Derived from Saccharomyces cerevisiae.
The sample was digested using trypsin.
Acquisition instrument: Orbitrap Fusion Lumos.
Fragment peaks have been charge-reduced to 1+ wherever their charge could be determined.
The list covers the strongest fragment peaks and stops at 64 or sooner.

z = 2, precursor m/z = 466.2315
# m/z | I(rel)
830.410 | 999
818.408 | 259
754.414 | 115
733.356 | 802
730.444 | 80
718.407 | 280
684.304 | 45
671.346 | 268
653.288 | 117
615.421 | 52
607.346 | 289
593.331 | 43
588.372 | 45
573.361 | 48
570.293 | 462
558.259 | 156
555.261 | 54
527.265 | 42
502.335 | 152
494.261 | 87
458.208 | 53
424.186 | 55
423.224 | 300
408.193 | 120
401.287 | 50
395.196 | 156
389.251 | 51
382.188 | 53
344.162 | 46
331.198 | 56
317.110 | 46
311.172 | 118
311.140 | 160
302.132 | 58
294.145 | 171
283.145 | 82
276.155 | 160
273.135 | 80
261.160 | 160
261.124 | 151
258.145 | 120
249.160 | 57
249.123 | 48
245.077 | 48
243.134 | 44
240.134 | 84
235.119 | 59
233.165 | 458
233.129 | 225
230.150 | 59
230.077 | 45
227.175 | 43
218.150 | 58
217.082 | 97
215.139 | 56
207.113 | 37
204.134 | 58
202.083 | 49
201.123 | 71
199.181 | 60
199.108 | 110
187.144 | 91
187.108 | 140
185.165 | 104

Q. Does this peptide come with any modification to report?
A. None.

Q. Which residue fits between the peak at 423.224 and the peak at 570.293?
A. The gap comes to 147.069. The residue that fits is phenylalanine (F), residue mass 147.068.

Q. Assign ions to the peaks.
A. 276.155 y2 +EK; 423.224 y3 +F; 570.293 y4 +F; 733.356 y5 +Y; 830.410 y6 +P; 199.108 b2 +TP; 258.145 y2-18; 344.162 b3-18; 408.193 internal-PYF; 424.186 internal-FFE; 458.208 internal-YFF; 555.261 internal-PYFF; 684.304 internal-PYFFE

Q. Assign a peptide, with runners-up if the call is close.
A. {"TPYFFEK": 0.99}

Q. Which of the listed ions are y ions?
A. y2, y3, y4, y5 and y6.

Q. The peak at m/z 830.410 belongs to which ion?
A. At m/z 830.410 the ion is y6, which denotes the last 6 residues (PYFFEK), charge 1+.

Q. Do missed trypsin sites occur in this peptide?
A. None present.

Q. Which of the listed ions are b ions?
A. b2.